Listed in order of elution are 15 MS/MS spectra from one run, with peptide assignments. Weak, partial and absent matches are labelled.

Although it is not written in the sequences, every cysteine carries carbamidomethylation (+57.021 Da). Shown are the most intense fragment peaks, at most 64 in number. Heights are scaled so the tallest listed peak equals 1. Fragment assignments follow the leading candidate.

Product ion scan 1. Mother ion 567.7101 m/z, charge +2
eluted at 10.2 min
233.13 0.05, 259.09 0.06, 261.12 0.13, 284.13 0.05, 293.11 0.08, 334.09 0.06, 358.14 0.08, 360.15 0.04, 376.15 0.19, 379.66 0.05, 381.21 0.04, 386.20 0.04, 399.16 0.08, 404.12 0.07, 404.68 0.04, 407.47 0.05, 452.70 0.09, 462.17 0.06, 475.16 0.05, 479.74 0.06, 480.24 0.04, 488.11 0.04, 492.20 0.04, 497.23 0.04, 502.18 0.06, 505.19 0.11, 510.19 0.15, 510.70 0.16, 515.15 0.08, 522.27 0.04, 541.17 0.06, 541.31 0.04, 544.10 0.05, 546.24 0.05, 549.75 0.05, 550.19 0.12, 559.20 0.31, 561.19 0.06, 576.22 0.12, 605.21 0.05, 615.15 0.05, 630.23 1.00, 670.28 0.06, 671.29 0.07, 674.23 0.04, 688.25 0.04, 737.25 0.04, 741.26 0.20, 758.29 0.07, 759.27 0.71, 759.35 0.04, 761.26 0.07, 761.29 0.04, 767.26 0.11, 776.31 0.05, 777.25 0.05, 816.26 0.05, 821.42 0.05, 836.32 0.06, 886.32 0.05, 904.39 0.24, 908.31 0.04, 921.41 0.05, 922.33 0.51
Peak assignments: 284.13 y3; 399.16 y4; 559.20 y5; 630.23 y6; 759.27 y7; 922.33 y8; 510.19 y9^2; 376.15 b3; 505.19 b4; 576.22 b5; 908.31 b8; 541.17 y5-18; 741.26 y7-18; 358.14 b3-18; 293.11 int(YE); 404.12 int(ACDG); 510.70 y9^2 13C
Top candidate: DPYEACDGAH, 0.99
Share of listed intensity explained: 58%

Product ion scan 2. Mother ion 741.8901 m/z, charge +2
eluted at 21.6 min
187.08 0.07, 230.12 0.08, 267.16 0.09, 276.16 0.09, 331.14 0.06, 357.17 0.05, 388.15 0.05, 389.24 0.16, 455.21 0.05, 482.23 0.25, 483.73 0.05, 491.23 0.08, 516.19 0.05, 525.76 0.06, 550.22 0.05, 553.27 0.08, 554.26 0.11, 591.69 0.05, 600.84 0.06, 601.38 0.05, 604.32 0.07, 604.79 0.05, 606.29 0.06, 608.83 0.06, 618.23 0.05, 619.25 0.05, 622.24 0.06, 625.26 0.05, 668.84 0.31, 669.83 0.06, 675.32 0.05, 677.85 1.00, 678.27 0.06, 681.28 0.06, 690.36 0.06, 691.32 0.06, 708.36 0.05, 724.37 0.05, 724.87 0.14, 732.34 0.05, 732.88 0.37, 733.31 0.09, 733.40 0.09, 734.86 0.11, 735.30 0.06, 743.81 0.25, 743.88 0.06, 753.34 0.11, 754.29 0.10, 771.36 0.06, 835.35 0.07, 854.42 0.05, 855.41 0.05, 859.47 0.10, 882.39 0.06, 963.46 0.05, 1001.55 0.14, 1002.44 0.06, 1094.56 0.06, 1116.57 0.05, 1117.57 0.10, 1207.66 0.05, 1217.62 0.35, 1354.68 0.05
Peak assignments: 276.16 y2; 389.24 y3; 601.38 y5; 859.47 y7; 1001.55 y9; 1116.57 y10; 1217.62 y11; 1354.68 y12; 677.85 y12^2; 482.23 b4; 553.27 b5; 753.34 b7; 882.39 b8; 491.23 b9^2; 1094.56 b10; 604.32 b11^2; 668.84 b12^2; 606.29 b6-18; 963.46 b9-18; 732.88 parent-18^2
Top candidate: KHTDAAEEVLLEK, 0.99
Share of listed intensity explained: 53%

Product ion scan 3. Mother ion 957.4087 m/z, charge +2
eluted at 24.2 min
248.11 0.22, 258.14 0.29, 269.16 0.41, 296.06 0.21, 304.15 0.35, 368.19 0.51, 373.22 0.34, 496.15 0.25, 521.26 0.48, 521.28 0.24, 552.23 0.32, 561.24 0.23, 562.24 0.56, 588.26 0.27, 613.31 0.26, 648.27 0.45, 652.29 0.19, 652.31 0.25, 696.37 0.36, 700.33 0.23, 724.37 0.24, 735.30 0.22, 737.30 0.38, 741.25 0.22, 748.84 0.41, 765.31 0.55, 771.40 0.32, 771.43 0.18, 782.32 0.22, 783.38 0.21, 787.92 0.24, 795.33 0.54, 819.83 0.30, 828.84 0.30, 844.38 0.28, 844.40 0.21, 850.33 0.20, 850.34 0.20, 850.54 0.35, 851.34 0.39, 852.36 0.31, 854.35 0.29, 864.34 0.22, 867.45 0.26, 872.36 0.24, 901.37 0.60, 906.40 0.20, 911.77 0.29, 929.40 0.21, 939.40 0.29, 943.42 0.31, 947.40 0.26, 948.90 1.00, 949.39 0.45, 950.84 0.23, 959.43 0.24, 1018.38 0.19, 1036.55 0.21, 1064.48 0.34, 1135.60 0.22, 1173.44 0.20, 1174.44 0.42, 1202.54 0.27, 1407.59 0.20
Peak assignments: 561.24 y4; 648.27 y5; 735.30 y6; 850.34 y7; 1173.44 y9; 828.84 y14^2; 872.36 y15^2; 258.14 b3; 1064.48 b10; 819.83 y14-18^2; 368.19 b4-18; 724.37 b8-17; 948.90 parent-17^2
Top candidate: LGSQGIGQCYDSSPCER, 0.70; something unlisted, 0.30

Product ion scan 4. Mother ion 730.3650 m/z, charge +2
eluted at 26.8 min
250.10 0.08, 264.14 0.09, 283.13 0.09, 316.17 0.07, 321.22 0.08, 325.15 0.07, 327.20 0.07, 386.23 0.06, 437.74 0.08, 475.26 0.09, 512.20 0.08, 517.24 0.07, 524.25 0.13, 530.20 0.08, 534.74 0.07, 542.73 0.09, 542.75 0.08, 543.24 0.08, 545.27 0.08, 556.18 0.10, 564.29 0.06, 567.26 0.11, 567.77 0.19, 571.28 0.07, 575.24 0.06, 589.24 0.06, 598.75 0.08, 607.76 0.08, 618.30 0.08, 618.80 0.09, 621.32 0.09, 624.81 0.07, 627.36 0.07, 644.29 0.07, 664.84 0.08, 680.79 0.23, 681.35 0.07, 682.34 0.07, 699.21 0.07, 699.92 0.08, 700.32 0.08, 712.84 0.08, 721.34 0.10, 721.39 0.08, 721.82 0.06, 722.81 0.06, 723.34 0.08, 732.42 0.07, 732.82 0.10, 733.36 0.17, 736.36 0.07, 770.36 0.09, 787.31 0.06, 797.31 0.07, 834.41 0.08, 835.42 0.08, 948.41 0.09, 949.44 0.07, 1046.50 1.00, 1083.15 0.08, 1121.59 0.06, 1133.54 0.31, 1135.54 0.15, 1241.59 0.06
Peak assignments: 733.36 y6; 834.41 y7; 949.44 y8; 1046.50 y9; 1133.54 y10; 567.26 y10^2; 327.20 b4; 721.34 parent-18^2; 530.20 int(PDTSE)
Top candidate: VGGLSPDTSEEQIK, 0.90
Share of listed intensity explained: 30%

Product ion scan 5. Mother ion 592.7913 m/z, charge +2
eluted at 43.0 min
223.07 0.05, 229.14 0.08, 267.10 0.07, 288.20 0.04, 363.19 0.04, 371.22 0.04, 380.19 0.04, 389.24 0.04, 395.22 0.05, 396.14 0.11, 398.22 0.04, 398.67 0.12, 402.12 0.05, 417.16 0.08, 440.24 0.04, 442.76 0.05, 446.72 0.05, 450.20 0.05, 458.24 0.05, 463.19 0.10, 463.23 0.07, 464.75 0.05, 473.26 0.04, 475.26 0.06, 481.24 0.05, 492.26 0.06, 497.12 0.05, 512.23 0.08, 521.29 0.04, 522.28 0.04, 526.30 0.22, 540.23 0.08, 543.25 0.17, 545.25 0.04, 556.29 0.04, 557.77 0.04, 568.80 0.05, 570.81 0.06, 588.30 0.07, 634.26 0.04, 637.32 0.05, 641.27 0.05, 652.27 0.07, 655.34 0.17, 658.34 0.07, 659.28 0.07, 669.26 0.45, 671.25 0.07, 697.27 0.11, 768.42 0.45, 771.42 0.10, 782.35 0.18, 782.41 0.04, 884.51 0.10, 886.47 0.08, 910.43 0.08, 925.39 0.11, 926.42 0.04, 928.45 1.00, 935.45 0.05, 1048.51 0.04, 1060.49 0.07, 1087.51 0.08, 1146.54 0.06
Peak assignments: 389.24 y3; 526.30 y4; 655.34 y5; 768.42 y6; 928.45 y7; 417.16 b3; 659.28 b5; 398.67 b6^2; 925.39 b7; 463.19 b7^2; 637.32 y5-18; 910.43 y7-18; 512.23 b4-18; 641.27 b5-18; 229.14 a2; 380.19 int(IEH)
Top candidate: (+26.02)-VMCIEHEIK, 0.25; something unlisted, 0.75

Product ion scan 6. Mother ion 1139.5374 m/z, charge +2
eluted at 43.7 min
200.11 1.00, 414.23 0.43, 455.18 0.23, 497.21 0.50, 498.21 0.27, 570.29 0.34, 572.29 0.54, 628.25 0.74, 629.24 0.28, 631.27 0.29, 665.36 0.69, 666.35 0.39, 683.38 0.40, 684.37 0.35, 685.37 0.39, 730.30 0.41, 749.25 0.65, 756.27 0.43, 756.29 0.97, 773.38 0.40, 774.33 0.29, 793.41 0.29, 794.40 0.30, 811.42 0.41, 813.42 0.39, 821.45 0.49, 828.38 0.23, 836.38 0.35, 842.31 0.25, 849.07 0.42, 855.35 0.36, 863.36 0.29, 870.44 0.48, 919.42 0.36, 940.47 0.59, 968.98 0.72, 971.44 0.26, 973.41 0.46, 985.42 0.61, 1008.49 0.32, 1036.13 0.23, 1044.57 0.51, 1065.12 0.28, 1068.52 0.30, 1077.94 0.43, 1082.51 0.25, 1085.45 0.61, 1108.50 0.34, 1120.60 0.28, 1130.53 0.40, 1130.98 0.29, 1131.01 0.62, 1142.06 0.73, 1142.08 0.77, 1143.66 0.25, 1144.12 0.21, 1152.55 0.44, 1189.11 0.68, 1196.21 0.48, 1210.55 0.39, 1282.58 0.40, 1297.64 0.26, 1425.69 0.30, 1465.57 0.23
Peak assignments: 756.29 y6; 855.35 y7; 1210.55 y10; 570.29 b5; 683.38 b6; 811.42 b7; 940.47 b8; 1068.52 b9; 919.42 y8-64; 665.36 b6-18; 666.35 b6-17; 793.41 b7-18; 794.40 b7-17; 1130.53 parent-18^2; 1131.01 parent-17^2
Top candidate: ELQAQLQEQQVQVEMDM(+15.99)SK, 0.25; ELQAQLQEQQVQVEM(+15.99)DMSK, 0.25; something unlisted, 0.50
The fragments leave the site open.

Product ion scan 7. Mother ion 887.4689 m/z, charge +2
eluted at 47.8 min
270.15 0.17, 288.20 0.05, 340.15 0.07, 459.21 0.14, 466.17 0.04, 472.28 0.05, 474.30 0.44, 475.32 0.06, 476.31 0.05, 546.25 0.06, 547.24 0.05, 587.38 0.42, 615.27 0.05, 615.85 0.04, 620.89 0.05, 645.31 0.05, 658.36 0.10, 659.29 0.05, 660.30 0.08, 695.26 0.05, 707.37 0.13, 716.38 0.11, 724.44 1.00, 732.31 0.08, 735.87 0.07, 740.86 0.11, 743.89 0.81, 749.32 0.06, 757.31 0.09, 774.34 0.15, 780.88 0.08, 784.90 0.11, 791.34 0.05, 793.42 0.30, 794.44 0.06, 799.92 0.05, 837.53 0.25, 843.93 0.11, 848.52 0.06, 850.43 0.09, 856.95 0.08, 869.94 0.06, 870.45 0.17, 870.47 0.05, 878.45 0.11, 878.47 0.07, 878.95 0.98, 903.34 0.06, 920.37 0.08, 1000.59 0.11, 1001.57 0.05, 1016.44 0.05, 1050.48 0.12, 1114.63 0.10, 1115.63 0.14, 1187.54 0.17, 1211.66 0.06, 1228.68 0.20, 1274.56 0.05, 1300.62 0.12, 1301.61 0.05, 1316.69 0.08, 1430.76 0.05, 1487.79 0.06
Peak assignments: 288.20 y2; 474.30 y4; 587.38 y5; 724.44 y6; 837.53 y7; 1000.59 y8; 1114.63 y9; 1228.68 y10; 658.36 y11^2; 743.89 y13^2; 793.42 y14^2; 843.93 y15^2; 459.21 b5; 546.25 b6; 660.30 b7; 774.34 b8; 1050.48 b10; 1187.54 b11; 1300.62 b12; 1211.66 y10-17; 784.90 y14-17^2; 270.15 b3-18; 757.31 b8-17; 920.37 b9-17; 878.47 parent-18^2; 878.95 parent-17^2
Top candidate: STVGNSNNYLHLSVLR, 0.99
Share of listed intensity explained: 71%

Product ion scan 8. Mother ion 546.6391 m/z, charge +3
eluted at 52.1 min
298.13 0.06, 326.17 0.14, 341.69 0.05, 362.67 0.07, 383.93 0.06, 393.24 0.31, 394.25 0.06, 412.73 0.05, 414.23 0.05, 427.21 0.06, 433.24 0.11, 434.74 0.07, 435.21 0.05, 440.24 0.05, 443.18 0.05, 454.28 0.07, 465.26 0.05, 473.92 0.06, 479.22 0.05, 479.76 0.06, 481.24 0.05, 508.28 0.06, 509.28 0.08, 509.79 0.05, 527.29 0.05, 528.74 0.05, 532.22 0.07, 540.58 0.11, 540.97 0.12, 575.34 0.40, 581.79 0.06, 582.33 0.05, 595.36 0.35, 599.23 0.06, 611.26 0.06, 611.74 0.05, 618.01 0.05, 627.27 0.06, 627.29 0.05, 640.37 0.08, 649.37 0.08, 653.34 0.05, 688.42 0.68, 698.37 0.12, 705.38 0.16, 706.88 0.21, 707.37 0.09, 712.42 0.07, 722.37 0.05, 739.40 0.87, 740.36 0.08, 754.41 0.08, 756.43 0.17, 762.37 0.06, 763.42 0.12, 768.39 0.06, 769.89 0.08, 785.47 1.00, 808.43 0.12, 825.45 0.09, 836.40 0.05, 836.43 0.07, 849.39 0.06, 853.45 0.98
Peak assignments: 575.34 y5; 688.42 y6; 785.47 y7; 393.24 y7^2; 595.36 b5; 341.69 b6^2; 739.40 b7; 853.45 b8; 754.41 y14-17^2; 722.37 b7-17; 825.45 a8; 540.97 parent-17^3; 326.17 int(PLD); 427.21 int(PLDT)
Top candidate: IIRPDSGNPLDTVLK, 0.90
Share of listed intensity explained: 59%

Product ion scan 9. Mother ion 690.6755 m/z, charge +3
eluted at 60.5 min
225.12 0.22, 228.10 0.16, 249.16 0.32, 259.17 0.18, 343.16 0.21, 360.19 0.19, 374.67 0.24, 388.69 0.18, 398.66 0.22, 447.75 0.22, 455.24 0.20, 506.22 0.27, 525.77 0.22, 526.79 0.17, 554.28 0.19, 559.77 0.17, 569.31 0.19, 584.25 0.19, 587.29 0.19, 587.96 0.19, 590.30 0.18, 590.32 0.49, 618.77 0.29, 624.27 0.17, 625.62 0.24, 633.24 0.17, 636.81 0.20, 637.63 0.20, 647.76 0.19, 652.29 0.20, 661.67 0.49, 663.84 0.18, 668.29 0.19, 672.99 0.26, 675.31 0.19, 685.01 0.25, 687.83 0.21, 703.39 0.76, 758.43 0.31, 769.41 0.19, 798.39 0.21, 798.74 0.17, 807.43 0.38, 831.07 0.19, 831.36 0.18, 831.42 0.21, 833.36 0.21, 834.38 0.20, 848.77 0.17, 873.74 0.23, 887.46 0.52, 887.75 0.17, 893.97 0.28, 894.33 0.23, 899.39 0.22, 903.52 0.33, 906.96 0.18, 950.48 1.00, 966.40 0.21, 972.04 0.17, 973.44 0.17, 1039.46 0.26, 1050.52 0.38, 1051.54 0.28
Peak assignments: 590.32 y5; 703.39 y6; 903.52 y8; 807.43 y14^2; 950.48 y18^2; 228.10 b3; 1039.46 b11; 584.25 b12^2; 618.77 b13-18^2; 675.31 b14-18^2; 685.01 parent-17^3; 343.16 int(EVN)
Top candidate: (+26.02)-SGGGGDIHQGFQSLLTEVNK, 0.35; something unlisted, 0.65

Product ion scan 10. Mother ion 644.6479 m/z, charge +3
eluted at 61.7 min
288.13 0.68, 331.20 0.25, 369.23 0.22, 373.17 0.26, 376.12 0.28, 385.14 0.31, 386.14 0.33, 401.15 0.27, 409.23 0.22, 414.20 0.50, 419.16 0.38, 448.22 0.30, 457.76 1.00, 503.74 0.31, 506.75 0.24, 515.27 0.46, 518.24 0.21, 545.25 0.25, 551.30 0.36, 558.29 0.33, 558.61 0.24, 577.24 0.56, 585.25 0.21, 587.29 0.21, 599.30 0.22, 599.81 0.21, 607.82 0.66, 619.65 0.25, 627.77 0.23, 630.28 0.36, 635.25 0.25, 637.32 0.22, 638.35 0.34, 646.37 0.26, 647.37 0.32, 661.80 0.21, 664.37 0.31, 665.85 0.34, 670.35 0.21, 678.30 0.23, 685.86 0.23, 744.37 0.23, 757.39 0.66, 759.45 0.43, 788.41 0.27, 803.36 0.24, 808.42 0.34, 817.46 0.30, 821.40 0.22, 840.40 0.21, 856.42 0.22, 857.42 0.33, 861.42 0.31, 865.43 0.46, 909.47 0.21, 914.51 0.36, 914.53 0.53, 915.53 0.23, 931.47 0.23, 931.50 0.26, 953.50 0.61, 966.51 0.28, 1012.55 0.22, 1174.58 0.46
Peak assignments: 817.46 y7; 409.23 y7^2; 914.51 y8; 457.76 y8^2; 515.27 y9^2; 607.82 y11^2; 664.37 y12^2; 757.39 y13^2; 865.43 y15^2; 419.16 b4; 599.30 y11-17^2; 856.42 y15-18^2; 401.15 b4-18; 414.20 int(LNAD); 646.37 int(PHNVVV)
Top candidate: AMDTWLNADPHNVVVLH, 0.90
Share of listed intensity explained: 30%

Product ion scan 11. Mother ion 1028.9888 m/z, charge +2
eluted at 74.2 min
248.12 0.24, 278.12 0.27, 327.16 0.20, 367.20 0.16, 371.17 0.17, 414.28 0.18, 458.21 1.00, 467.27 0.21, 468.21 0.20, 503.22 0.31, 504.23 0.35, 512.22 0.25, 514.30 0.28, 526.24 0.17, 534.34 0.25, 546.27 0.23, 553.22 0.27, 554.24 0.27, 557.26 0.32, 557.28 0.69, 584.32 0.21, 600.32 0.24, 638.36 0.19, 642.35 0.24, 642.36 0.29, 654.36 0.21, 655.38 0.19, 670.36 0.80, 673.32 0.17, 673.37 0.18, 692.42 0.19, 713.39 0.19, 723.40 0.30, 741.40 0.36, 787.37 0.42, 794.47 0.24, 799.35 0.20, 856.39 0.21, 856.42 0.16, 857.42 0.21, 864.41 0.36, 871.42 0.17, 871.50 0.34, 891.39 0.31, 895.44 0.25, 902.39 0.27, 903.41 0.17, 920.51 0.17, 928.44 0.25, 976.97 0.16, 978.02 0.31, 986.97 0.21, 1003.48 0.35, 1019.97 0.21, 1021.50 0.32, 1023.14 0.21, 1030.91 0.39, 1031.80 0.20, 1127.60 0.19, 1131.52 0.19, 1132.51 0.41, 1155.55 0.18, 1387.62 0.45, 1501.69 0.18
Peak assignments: 503.22 y4; 673.32 y6; 787.37 y7; 902.39 y8; 1387.62 y13; 458.21 b4; 557.28 b5; 670.36 b6; 741.40 b7; 856.42 b8; 1155.55 b11; 928.44 y17-17^2; 976.97 y18-17^2; 723.40 b7-18; 642.36 a6; 1019.97 parent-18^2; 371.17 int(PCI); 654.36 int(PCIVLA)
Top candidate: SPCIVLADADLDNAVEFAH, 0.99
Share of listed intensity explained: 37%

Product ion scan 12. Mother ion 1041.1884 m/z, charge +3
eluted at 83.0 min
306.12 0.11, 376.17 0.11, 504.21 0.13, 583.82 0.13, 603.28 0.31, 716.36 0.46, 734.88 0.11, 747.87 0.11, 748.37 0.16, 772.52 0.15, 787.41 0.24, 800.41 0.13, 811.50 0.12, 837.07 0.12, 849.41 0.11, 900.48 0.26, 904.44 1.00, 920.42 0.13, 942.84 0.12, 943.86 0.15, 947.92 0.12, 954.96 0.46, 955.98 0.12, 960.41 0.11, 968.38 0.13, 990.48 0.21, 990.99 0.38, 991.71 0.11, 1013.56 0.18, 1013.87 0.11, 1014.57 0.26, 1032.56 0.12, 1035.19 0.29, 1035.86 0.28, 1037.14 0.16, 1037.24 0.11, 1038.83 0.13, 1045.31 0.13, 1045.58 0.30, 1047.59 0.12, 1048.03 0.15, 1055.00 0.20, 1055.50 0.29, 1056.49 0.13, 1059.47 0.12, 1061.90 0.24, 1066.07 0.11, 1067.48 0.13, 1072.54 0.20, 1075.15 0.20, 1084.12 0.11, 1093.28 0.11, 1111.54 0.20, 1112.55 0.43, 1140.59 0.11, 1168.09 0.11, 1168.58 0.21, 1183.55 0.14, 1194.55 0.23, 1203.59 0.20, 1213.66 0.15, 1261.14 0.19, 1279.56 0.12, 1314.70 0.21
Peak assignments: 583.82 y11^2; 747.87 y14^2; 904.44 y17^2; 954.96 y18^2; 990.48 y19^2; 1055.00 y20^2; 1111.54 y21^2; 1168.09 y22^2; 1203.59 y23^2; 504.21 b5; 603.28 b6; 716.36 b7; 787.41 b8; 900.48 b9; 1013.56 b10; 1213.66 b12; 1314.70 b13; 376.17 y7-17^2; 1035.19 parent-18^3; 748.37 y14^2 13C; 990.99 y19^2 13C; 1055.50 y20^2 13C; 1168.58 y22^2 13C
Top candidate: M(+15.99)GVEAVIALLEATPDTPACVVSLN(+0.98)GNHAVR, 0.60; M(+15.99)GVEAVIALLEATPDTPACVVSLNGN(+0.98)HAVR, 0.15; something unlisted, 0.25
The fragments leave the site open.

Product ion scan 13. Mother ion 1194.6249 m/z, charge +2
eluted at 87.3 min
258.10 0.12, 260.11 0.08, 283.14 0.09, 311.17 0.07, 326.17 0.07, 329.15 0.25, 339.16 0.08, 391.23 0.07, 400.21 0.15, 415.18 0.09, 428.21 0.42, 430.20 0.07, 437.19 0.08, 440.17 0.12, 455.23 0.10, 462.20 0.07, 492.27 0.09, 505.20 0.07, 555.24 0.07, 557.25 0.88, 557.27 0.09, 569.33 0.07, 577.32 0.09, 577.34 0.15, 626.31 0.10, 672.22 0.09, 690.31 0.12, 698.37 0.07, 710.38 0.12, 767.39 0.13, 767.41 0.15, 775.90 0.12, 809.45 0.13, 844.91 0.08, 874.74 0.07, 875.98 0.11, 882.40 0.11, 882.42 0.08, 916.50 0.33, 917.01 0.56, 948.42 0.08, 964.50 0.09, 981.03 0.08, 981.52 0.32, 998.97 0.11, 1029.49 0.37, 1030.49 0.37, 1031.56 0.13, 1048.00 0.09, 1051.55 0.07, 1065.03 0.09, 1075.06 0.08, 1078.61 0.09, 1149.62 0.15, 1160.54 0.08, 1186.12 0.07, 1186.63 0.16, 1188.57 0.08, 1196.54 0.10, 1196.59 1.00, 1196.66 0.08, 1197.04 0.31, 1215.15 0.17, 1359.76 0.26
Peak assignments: 577.34 y5; 1078.61 y10; 1149.62 y11; 1359.76 y13; 916.50 y17^2; 981.03 y18^2; 329.15 b4; 428.21 b5; 557.25 b6; 767.39 b8; 882.42 b9; 1029.49 b10; 964.50 y9-17; 1186.12 parent-17^2; 326.17 int(VEP); 917.01 y17^2 13C; 1030.49 b10 13C; 1186.63 parent-17^2 13C
Top candidate: ADAAVEPIDFPIAPVYAASMVLK, 0.90
Share of listed intensity explained: 44%

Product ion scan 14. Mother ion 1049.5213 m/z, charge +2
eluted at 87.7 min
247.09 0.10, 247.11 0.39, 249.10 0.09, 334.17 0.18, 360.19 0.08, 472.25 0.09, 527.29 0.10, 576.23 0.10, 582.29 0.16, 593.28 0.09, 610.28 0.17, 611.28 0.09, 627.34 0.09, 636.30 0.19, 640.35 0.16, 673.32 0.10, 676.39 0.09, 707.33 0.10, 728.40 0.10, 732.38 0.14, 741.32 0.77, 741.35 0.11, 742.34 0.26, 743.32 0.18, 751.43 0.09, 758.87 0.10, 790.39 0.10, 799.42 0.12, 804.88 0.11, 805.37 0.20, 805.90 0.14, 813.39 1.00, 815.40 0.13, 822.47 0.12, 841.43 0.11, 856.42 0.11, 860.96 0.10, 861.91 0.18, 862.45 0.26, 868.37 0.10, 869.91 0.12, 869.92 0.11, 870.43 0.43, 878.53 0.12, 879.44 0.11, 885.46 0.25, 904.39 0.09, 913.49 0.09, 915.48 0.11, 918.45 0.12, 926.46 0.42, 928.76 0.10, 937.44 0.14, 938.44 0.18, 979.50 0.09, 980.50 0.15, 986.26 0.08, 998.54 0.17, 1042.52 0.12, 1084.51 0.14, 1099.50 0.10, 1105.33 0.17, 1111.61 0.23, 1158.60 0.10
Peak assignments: 247.11 y2; 360.19 y3; 610.28 b5; 741.32 b6; 937.44 b8; 1084.51 b9; 813.39 b14^2; 869.92 b15^2; 926.46 b16^2; 249.10 b2-18; 804.88 b14-17^2; 582.29 a5; 472.25 int(PVFQ)
Top candidate: HETEIMPVFQGLNELIPM, 0.85; something unlisted, 0.15
Share of listed intensity explained: 35%

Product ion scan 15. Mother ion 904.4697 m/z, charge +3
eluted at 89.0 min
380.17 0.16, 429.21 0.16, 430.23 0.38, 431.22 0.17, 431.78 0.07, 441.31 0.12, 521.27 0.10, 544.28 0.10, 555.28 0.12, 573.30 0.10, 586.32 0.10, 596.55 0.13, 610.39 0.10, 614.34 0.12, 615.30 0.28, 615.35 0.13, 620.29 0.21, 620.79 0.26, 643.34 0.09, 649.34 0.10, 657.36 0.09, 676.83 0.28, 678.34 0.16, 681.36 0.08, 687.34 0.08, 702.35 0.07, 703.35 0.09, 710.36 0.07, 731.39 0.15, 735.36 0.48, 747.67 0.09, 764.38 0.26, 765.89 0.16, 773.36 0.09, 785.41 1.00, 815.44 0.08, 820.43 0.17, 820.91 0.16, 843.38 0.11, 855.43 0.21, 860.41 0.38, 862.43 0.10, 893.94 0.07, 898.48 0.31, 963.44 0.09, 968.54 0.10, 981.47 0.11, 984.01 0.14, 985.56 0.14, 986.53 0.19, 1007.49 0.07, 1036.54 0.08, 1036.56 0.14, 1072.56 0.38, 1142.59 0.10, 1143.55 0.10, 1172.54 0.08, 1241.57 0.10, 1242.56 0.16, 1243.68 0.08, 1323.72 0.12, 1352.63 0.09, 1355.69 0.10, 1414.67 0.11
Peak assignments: 430.23 y4; 657.36 y6; 785.41 y8; 898.48 y9; 1072.56 y11; 573.30 b5; 702.35 b6; 860.41 b8; 1007.49 b9; 1323.72 y14-18; 843.38 b8-17; 1352.63 b12-18
Top candidate: PFTNLESAFYSIVGLSSLGAQVPDAK, 0.90
Share of listed intensity explained: 30%

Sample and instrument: organism=Homo sapiens. Conditions of this sample: material: esophagogastric junction tissue. The proteins were cleaved with trypsin. Run on autoflex.